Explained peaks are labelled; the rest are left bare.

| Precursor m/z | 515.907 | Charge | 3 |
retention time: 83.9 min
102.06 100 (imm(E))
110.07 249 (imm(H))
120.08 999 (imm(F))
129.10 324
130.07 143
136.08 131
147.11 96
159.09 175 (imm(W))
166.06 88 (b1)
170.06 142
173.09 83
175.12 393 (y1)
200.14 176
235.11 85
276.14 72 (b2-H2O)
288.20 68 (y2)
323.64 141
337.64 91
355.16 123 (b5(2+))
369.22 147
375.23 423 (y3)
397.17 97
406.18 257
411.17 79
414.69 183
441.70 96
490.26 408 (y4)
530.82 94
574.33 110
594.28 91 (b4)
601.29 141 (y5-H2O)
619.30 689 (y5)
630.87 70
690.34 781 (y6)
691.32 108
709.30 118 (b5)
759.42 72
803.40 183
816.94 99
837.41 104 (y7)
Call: [Formyl]-HKWNDFAEDSLR [high, 85%]; another sequence or form [very low, 15%]
Modified residues: formylation on the N-terminus | Neutral mass: 1544.699 Da

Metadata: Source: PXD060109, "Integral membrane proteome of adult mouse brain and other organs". Sample: Mus musculus. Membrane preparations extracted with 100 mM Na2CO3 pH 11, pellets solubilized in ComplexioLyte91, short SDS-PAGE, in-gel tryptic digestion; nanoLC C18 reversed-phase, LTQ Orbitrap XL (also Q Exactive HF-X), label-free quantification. The sample: genotype: wild type; material: heart; extract: integral membrane fraction (carbonate-extracted); time: adult. Protein cleavage by trypsin.